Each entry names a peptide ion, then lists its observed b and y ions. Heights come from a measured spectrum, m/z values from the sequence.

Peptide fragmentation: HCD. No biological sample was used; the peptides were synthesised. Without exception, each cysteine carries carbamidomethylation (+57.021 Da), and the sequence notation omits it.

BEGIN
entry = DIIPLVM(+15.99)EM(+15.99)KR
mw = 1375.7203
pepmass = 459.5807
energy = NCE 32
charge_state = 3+
#,mz,RA,annotation
1,175.12,130,y1+
2,229.12,519,b2+
3,303.21,20,y2+
4,342.20,40,b3+
5,363.67,30,y5++
6,413.20,160,y6++
7,450.25,40,y3+
8,469.74,130,y7++
9,518.27,999,y8++
10,574.81,140,y9++
11,579.29,70,y4+
12,726.33,110,y5+
13,825.40,150,y6+
14,938.48,60,y7+
END

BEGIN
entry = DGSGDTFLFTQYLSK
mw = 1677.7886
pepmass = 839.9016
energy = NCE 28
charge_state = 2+
#,mz,RA,annotation
1,147.11,120,y1+
2,173.06,130,b2+
3,234.14,470,y2+
4,260.09,270,b3+
5,317.11,140,b4+
6,347.23,270,y3+
7,432.14,290,b5+
8,510.29,360,y4+
9,533.18,230,b6+
10,638.35,200,y5+
11,680.25,200,b7+
12,739.40,639,y6+
13,782.39,10,y14++
14,793.34,180,b8+
15,886.47,999,y7+
16,940.40,60,b9+
17,999.55,779,y8+
18,1041.45,20,b10+
19,1146.62,490,y9+
20,1169.51,10,b11+
21,1247.67,280,y10+
22,1332.57,30,b12+
23,1362.69,100,y11+
24,1419.72,100,y12+
END

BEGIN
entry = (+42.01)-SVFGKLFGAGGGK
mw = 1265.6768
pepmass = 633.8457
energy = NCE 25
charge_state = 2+
#,mz,RA,annotation
1,147.11,80,y1+
2,204.13,80,y2+
3,229.12,210,b2+
4,261.16,70,y3+
5,318.18,170,y4+
6,376.19,310,b3+
7,389.21,80,y5+
8,417.75,60,y9++
9,433.21,180,b4+
10,446.24,450,y6+
11,519.79,999,y11++
12,561.30,60,b5+
13,569.32,390,y12++
14,593.30,529,y7+
15,674.39,230,b6+
16,706.39,629,y8+
17,821.46,100,b7+
18,834.48,160,y9+
19,891.50,629,y10+
20,1038.57,290,y11+
21,1063.56,20,b11+
END

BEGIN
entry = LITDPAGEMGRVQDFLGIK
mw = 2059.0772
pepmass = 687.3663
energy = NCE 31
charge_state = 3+
#,mz,RA,annotation
1,147.11,70,y1+
2,227.18,260,b2+
3,260.20,30,y2+
4,317.22,50,y3+
5,328.22,20,b3+
6,430.30,20,y4+
7,443.25,30,b4+
8,577.37,60,y5+
9,632.35,20,y11++
10,696.87,10,y12++
11,725.38,90,y13++
12,760.90,50,y14++
13,809.42,999,y15++
14,866.94,150,y16++
15,917.46,759,y17++
16,974.00,60,y18++
END

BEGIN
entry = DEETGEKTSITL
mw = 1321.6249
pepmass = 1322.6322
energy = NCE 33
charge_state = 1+
#,mz,RA,annotation
1,233.15,60,y2+
2,245.08,360,b2+
3,374.12,420,b3+
4,475.17,330,b4+
5,532.19,300,b5+
6,661.23,589,b6+
7,662.41,609,y6+
8,789.33,170,b7+
9,791.45,100,y7+
10,848.47,120,y8+
11,890.37,999,b8+
12,949.52,80,y9+
13,977.41,559,b9+
14,1078.56,60,y10+
15,1090.49,360,b10+
16,1191.54,110,b11+
END

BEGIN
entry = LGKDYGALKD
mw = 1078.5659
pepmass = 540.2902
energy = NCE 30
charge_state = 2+
#,mz,RA,annotation
1,134.04,190,y1+
2,171.11,120,b2+
3,262.14,789,y2+
4,375.22,170,y3+
5,414.23,330,b4+
6,455.24,509,y8++
7,473.77,210,b9++
8,483.75,999,y9++
9,503.28,200,y5+
10,577.30,140,b5+
11,666.35,360,y6+
12,705.36,559,b7+
13,781.37,529,y7+
14,818.44,809,b8+
15,909.47,130,y8+
16,966.49,490,y9+
END

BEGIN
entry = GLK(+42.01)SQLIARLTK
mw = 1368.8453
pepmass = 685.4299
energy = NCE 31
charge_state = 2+
#,mz,RA,annotation
1,147.11,150,y1+
2,171.11,100,b2+
3,248.16,140,y2+
4,341.22,579,b3+
5,361.24,50,y3+
6,428.25,90,b4+
7,505.31,150,b9++
8,515.32,20,y9++
9,517.35,150,y4+
10,556.31,40,b5+
11,561.85,20,b10++
12,588.38,340,y5+
13,600.38,679,y10++
14,612.38,90,b11++
15,656.92,70,y11++
16,669.39,130,b6+
17,701.47,380,y6+
18,782.48,70,b7+
19,814.55,380,y7+
20,853.51,10,b8+
21,942.61,280,y8+
22,1009.62,100,b9+
23,1029.64,999,y9+
24,1122.70,130,b10+
25,1199.75,140,y10+
26,1223.75,130,b11+
END

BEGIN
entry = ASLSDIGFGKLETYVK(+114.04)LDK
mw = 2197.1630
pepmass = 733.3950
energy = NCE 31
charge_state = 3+
#,mz,RA,annotation
1,147.11,90,y1+
2,159.08,190,b2+
3,262.14,120,y2+
4,272.16,50,b3+
5,358.72,10,y5++
6,359.19,70,b4+
7,375.22,160,y3+
8,440.25,20,y6++
9,474.22,150,b5+
10,490.77,20,y7++
11,587.30,40,b6+
12,617.36,250,y4+
13,644.33,20,b7+
14,675.89,70,y10++
15,704.40,180,y11++
16,716.43,170,y5+
17,777.93,180,y12++
18,791.41,20,b15++
19,806.44,859,y13++
20,862.98,450,y14++
21,879.49,140,y6+
22,912.48,30,b16++
23,920.50,440,y15++
24,964.01,999,y16++
25,969.02,20,b17++
26,980.54,230,y7+
27,1020.55,330,y17++
28,1064.07,110,y18++
29,1089.59,20,b11+
30,1109.58,200,y8+
31,1218.64,10,b12+
32,1222.67,190,y9+
33,1407.78,50,y11+
34,1611.87,10,y13+
END

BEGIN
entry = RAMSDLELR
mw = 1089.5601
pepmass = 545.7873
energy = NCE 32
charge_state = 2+
#,mz,RA,annotation
1,175.12,370,y1+
2,228.15,10,b2+
3,288.20,999,y2+
4,359.19,20,b3+
5,417.25,20,y3+
6,446.22,20,b4+
7,530.33,500,y4+
8,561.24,629,b5+
9,645.36,20,y5+
10,674.33,120,b6+
11,732.39,50,y6+
12,803.37,749,b7+
13,863.43,80,y7+
14,916.46,120,b8+
15,934.47,170,y8+
END

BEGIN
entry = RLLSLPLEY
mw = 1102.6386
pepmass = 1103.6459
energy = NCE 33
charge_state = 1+
#,mz,RA,annotation
1,270.19,70,b2+
2,311.12,50,y2+
3,383.28,120,b3+
4,424.21,40,y3+
5,470.31,210,b4+
6,521.26,559,y4+
7,583.39,490,b5+
8,634.34,70,y5+
9,680.45,30,b6+
10,793.53,110,b7+
11,922.57,999,b8+
END

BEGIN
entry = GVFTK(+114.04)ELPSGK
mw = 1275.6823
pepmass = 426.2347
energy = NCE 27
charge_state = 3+
#,mz,RA,annotation
1,147.11,40,y1+
2,157.10,180,b2+
3,194.61,190,y4++
4,204.13,130,y2+
5,291.17,170,y3+
6,304.17,50,b3+
7,388.22,999,y4+
8,405.21,30,b4+
9,436.75,100,y7++
10,487.27,160,y8++
11,501.30,140,y5+
12,560.80,270,y9++
13,630.35,190,y6+
14,647.35,20,b5+
15,776.39,120,b6+
16,872.48,110,y7+
17,889.48,20,b7+
18,973.53,30,y8+
END

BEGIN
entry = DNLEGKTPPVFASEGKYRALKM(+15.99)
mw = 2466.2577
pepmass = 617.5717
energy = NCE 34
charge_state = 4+
#,mz,RA,annotation
1,166.05,210,y1+
2,230.08,999,b2+
3,294.15,160,y2+
4,343.16,210,b3+
5,423.89,30,y11+++
6,428.21,140,b8++
7,472.20,70,b4+
8,472.91,120,y12+++
9,476.74,80,b9++
10,478.27,20,y4+
11,491.78,150,y8++
12,526.27,50,b10++
13,529.23,30,b5+
14,538.29,60,y14+++
15,556.30,100,y9++
16,570.64,420,y15+++
17,599.82,529,y10++
18,604.32,30,y16+++
19,634.37,60,y5+
20,635.33,579,y11++
21,657.32,60,b6+
22,666.03,30,y18+++
23,708.87,939,y12++
24,709.04,70,y19+++
25,746.74,100,y20+++
26,758.37,470,b7+
27,797.43,140,y6+
28,806.93,420,y14++
29,855.46,759,y15++
30,905.98,150,y16++
31,925.53,30,y7+
32,982.55,120,y8+
33,1051.54,80,b10+
34,1111.59,30,y9+
35,1198.62,60,y10+
END